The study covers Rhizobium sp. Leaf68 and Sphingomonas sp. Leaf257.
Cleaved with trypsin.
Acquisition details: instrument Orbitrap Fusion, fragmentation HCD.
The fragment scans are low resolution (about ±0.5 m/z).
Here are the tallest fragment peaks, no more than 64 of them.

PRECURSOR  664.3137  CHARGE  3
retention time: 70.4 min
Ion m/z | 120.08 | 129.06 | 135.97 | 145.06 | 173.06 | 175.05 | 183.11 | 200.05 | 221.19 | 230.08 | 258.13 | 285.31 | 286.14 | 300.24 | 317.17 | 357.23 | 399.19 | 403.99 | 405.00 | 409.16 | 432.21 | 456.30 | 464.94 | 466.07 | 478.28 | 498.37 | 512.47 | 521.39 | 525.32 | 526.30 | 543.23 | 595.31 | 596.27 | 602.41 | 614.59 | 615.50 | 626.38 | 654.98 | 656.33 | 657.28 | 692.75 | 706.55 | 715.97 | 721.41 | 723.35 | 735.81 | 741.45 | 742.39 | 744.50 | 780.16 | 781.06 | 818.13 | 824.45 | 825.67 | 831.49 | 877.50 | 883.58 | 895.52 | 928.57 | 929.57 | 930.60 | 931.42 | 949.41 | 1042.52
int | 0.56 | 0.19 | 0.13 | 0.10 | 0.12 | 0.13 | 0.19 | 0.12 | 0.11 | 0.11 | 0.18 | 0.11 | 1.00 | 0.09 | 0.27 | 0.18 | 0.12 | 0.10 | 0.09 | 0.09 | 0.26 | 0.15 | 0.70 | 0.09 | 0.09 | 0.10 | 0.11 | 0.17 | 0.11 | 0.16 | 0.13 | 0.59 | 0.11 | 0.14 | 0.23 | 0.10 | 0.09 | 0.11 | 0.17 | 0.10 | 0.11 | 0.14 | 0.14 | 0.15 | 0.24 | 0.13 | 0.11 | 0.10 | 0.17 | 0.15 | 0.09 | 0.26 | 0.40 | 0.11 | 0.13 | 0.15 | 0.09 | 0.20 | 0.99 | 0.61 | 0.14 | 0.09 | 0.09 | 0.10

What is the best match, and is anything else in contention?
#1 SGGGANVTFGTFATQYDAAR (prob. 99%)

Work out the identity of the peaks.
y5 = 595.31, imm(F) = 120.08, y7 = 824.45, y3 = 317.17, y4 = 432.21, y6 = 723.35, y8 or y17 2+ = 895.52, y15 2+ = 831.49, y1 = 175.05, b7 = 543.23, imm(Y) = 135.97, y5 isotope = 596.27, b2 = 145.06, y9 = 1042.52, b11 = 949.41

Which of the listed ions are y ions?
y1, y3, y4, y5, y6, y7, y9 and y15.